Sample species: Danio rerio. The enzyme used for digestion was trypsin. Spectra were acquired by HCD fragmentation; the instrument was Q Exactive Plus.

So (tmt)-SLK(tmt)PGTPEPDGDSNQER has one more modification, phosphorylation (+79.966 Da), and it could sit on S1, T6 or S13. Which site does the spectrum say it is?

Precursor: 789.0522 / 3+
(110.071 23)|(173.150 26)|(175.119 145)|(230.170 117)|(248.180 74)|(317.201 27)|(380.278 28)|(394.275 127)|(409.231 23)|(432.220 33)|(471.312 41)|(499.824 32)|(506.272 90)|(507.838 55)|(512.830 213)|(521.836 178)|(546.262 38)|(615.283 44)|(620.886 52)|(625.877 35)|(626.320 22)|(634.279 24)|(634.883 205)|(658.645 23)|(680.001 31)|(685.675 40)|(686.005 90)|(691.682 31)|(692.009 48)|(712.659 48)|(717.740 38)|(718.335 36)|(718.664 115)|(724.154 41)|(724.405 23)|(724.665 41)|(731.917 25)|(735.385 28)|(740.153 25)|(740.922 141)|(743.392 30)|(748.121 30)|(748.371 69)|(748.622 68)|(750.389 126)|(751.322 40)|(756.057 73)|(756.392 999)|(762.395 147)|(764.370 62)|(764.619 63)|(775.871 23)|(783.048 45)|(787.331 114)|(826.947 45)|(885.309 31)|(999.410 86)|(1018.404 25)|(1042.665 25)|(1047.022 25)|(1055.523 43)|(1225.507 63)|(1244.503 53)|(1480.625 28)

Modification at S13 explains b6^2+ at 521.836, b8^2+ at 634.883 and b10^2+ at 740.922; modification at T6 does not. The ion evidence from b6^2+ at 521.836, b8^2+ at 634.883 and b10^2+ at 740.922 matches a modified S13 and not a modification on S1. Modified at S13: (tmt)-SLK(tmt)PGTPEPDGDS(ph)NQER.

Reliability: firm, 99%
Fragment ions: 756.392 prec-H3PO4^3+, 512.830 b6-H2O^2+, 634.883 b8^2+, 521.836 b6^2+, 175.119 y1, 740.922 b10^2+, 394.275 b3^2+, 230.170 intact tag, 787.331 y7-H3PO4, 999.410 y9-H3PO4, 1225.507 y11-H3PO4, 783.048 prec-H2O^3+, 826.947 b12^2+, 615.283 y5-H3PO4, 471.312 b5^2+, 546.262 y4, 625.877 b8-H2O^2+, 432.220 y3, 885.309 y7, 1480.625 y14-H3PO4, 317.201 b1, 731.917 b10-H2O^2+, 1047.022 b16-H3PO4^2+, 1042.665 b6